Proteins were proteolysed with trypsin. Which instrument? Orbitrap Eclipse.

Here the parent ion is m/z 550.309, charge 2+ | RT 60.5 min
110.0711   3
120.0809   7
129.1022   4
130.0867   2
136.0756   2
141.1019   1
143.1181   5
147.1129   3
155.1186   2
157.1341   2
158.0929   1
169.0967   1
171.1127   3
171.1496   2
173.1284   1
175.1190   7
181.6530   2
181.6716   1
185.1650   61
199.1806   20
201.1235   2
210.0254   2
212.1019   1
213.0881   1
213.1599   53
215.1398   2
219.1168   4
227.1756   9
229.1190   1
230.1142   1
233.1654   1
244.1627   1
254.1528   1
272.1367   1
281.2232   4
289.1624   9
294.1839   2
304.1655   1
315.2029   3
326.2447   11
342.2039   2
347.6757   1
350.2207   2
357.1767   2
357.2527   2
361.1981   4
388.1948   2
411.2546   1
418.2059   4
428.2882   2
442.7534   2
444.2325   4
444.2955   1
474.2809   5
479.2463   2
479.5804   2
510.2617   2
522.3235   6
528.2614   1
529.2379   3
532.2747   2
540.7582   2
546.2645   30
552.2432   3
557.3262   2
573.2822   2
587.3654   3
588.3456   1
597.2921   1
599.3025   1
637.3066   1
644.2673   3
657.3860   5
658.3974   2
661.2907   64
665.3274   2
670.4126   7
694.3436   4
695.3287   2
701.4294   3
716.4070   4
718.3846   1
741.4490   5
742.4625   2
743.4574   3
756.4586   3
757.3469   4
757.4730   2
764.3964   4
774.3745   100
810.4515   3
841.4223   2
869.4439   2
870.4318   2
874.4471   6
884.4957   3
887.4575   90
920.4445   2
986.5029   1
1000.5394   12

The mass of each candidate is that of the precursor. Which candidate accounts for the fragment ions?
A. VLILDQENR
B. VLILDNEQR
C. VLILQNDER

VLILDQENR, listed as A. Matching b and y ions: 11 for A, 9 for B and 9 for C.

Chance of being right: 99%
Assigned peaks: 175.1190 y(1), 289.1624 y(2), 418.2059 y(3), 546.2645 y(4), 661.2907 y(5), 774.3745 y(6), 887.4575 y(7), 444.2325 y(7)++, 1000.5394 y(8), 213.1599 b(2), 326.2447 b(3), 158.0929 y(1)-NH3, 272.1367 y(2)-NH3, 529.2379 y(4)-NH3, 644.2673 y(5)-NH3, 757.3469 y(6)-NH3, 869.4439 y(7)-H2O, 870.4318 y(7)-NH3, 185.1650 a(2), 199.1806 int LI-CO, 201.1235 int LD-CO, 227.1756 int LI, 229.1190 int LD, 342.2039 int ILD, 357.1767 int LDQ